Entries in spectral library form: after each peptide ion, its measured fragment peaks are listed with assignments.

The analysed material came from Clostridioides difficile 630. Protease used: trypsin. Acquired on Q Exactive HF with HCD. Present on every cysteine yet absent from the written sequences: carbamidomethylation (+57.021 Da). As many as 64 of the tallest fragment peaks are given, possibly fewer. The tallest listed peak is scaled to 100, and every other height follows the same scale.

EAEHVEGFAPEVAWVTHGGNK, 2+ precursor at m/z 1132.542
110.072 [47] = imm(H) | 126.008 [8]
170.201 [8] | 208.384 [8]
210.200 [19] | 210.224 [41]
225.492 [8] | 267.109 [14] = int. EH
272.171 [94] | 305.988 [15]
334.145 [9] | 375.196 [38] = y4
421.186 [14] | 439.194 [17] = a4
449.181 [53] = b4-H2O | 467.191 [69] = b4
512.258 [35] = y5 | 520.246 [11]
538.265 [46] = a5 | 548.248 [10] = b5-H2O
566.258 [83] = b5 | 613.301 [64] = y6
641.306 [14] | 677.297 [11] = b6-H2O
695.302 [45] = b6 | 712.377 [15] = y7
734.311 [10] = b7-H2O | 752.330 [33] = b7
841.985 [10] | 871.394 [10] = a8
881.399 [11] | 898.453 [34] = y8
899.394 [52] = b8 | 952.412 [17] = b9-H2O
968.478 [13] | 969.489 [29] = y9
970.428 [63] = b9 | 1123.558 [15]
1124.027 [19] = precursor-NH3++ | 1294.656 [100] = y12
1365.713 [56] = y13 | 1366.674 [20]
1569.783 [37] = y15 | 1570.738 [13]
1698.825 [48] = y16 | 1992.864 [13]
Match probability: 0.99